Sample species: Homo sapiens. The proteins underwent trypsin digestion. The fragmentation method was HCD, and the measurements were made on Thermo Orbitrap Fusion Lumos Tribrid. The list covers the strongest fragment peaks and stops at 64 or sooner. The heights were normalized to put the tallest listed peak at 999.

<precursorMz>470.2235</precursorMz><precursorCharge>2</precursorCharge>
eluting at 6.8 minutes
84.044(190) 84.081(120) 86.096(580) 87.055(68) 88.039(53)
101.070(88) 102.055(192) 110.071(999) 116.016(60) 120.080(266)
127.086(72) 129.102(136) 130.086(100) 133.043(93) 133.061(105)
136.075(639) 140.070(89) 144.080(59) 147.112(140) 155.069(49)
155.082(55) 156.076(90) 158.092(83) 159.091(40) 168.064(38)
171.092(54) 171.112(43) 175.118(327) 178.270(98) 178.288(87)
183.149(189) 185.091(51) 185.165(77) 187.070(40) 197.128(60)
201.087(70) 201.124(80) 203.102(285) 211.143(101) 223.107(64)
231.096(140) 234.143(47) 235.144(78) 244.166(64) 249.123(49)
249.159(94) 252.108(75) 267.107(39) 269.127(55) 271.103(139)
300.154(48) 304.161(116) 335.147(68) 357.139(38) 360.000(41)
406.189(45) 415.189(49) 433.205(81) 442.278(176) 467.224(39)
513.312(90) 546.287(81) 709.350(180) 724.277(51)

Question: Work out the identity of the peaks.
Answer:
m/z 84.044: imm. E-H2O
m/z 86.096: imm. L/I
m/z 102.055: imm. E
m/z 136.075: imm. Y
m/z 158.092: y1-NH3
m/z 175.118: y1
m/z 203.102: a2
m/z 231.096: b2
m/z 304.161: y2
m/z 415.189: y3-H2O
m/z 433.205: y3
m/z 546.287: y4
m/z 709.350: y5

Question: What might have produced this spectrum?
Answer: TEYLEER (98%)

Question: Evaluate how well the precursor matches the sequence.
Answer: The m/z calculates to 470.2245, so the error is -2.2 ppm.